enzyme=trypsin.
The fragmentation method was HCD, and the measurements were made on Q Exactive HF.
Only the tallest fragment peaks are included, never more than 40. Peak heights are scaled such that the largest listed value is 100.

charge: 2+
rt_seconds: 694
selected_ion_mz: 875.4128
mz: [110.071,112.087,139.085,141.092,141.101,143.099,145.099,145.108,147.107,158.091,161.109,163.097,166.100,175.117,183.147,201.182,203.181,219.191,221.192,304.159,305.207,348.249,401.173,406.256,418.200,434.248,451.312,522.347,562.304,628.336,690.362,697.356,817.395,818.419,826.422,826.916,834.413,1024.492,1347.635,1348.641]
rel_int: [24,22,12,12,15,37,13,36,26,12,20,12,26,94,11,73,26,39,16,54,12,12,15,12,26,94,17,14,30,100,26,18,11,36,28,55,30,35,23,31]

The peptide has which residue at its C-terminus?
Arginine [R].

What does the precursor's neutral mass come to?
1748.811 Da. Working: subtract the proton mass 1.00728 from the m/z, then multiply by 2.

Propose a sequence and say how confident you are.
[iTRAQ8plex]-EQQQHS[Phospho]PINER [firm, 99%]

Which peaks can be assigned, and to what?
110.07 is immonium H, 112.09 is immonium R-NH3, 158.09 is y1-NH3, 175.12 is y1, 304.16 is y2, 305.21 is whole tag, 401.17 is y3-NH3, 406.26 is a1, 418.20 is y3, 434.25 is b1, 562.30 is b2, 628.34 is y5, 690.36 is b3, 697.36 is y6-H3PO4, 818.42 is b4, 826.42 is parent-H3PO4²⁺, 834.41 is y7-H3PO4, 1024.49 is b6-H3PO4

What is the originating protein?
Uncharacterized protein CG1677 (CG1677, Q0E5N4), residues 124 to 134; it is shared, with other genes numbering 1.

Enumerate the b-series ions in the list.
b1, b2, b3 and b4.